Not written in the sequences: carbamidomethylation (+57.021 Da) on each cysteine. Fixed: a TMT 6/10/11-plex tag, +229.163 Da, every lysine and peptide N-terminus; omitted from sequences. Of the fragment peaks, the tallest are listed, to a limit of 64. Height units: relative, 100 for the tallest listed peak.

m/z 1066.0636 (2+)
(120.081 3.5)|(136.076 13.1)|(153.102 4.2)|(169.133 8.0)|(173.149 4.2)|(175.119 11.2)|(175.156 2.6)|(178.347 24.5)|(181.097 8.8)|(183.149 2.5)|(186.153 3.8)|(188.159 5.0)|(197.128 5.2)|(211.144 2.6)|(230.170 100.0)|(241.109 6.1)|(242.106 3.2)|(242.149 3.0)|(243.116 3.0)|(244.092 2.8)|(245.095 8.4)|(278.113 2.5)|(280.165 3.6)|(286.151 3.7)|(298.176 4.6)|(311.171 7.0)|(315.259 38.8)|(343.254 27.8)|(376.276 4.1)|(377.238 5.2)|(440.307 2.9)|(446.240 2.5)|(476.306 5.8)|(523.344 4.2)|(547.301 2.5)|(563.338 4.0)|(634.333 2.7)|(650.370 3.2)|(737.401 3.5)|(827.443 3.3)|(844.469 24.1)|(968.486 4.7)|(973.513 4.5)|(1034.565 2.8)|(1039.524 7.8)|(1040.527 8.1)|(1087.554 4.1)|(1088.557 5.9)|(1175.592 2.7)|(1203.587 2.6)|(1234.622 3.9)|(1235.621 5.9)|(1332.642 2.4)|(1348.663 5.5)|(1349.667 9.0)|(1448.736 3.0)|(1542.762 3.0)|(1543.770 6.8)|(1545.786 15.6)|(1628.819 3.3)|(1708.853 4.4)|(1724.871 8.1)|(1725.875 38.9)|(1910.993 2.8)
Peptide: IPM[+15.9949]PVNFNEPLSMLQR
Probability: 99%
Modified residues: oxidation on M3
Monoisotopic mass: 2130.1169 Da
Precursor mass error: -2.0 ppm
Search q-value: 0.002
Observed mass: 2130.113 Da
Peak identities: imm(F) = 120.081, y1 = 175.119, tag ion = 230.170, int. PLS-H2O = 280.165, y2-NH3 = 286.151, int. PLS = 298.176, int. PVN = 311.171, a1 = 315.259, b1 = 343.254, b2 = 440.307, b3-CH4SO = 523.344, y4 = 547.301, y5 = 634.333, y7-NH3 = 827.443, y7 = 844.469, y8 = 973.513, y9 = 1087.554, y10 = 1234.622, y11 = 1348.663, y11 iso1 = 1349.667, y15-CH4SO = 1724.871

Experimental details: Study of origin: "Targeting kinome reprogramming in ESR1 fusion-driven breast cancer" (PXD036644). Organisms in this study: Homo sapiens and Mus musculus. The sample: material: patient-derived xenograft tumor; clinical group: ER-positive breast cancer; fraction: 04. Proteins were subjected to digestion with trypsin. The instrument was LTQ Orbitrap, and the fragmentation method was HCD.